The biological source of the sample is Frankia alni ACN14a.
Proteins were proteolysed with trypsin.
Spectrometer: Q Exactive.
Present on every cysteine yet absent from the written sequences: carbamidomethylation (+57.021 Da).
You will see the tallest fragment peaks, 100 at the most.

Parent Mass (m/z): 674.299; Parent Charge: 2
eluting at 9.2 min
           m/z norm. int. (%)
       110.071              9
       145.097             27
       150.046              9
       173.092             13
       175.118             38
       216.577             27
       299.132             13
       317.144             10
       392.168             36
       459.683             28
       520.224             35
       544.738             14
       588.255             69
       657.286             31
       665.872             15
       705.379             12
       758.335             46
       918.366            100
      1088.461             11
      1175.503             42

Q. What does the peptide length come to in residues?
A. 12 residues long.

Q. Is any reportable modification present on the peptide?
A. No reportable modification.

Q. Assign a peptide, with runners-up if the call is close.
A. ATSGICTHQGCR
Confidence: 99%

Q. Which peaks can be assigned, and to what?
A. y1 = 175.118, y3 = 392.168, y4 = 520.224, y5 = 657.286, y6 = 758.335, y7 = 918.366, y7++ = 459.683, y9 = 1088.461, y9++ = 544.738, y10 = 1175.503, y10++ = 588.255, b2 = 173.092, b4 = 317.144, b4-H2O = 299.132, a2 = 145.097, immonium H = 110.071

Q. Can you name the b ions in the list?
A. b2 and b4.

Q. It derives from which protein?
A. Iron sulphur protein (Putative secreted protein) (FRAAL4136, Q0RI93), residues 227 to 238.